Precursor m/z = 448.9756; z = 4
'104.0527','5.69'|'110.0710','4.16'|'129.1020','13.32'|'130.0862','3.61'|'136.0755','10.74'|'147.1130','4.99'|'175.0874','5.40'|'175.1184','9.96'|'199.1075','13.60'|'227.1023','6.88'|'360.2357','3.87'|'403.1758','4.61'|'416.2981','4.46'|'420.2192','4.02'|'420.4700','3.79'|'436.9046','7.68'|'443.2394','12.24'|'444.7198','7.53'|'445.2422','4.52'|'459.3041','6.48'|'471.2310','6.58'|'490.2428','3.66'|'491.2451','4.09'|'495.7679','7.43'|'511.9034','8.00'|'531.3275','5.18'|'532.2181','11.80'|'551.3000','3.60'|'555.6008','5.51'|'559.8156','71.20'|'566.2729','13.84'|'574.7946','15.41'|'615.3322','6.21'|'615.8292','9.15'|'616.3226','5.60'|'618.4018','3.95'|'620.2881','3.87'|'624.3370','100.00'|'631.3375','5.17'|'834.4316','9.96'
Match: DRMEISRENMDRLK - very strong, 99%
PTMs: none; Elemental formula: C71H125N25O25S2; Precursor error: +0.7 ppm; Intensity explained: 22%; Backbone bonds with an ion: 9 of 13; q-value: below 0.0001; From protein: Uncharacterized protein (Amuc_0513, B2UNY1); Taxon: Akkermansia muciniphila; Residues whose order the peaks leave open: R2-M3, S6-R7, E8-M10
Assignments:
imm(M): 104.05
y1-H2O: 129.10
y1-NH3: 130.09
y1: 147.11
b3: 403.18
y3: 416.30
y13++++: 420.22
y13++++ iso1: 420.47
b7++: 444.72
b12+++: 511.90
y4: 531.33
b4: 532.22
y9++: 574.79
y10++: 631.34

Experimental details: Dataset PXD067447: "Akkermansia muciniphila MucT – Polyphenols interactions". Biological source: Akkermansia muciniphila ATCC BAA-835. Sample conditions: strain: MucT (ATCC BAA-835); material: cells; medium: basal medium; treatment: vehicle control; time: 21 h. Digested with trypsin. MS2 spectra: HCD, acquired on Orbitrap Exploris 480.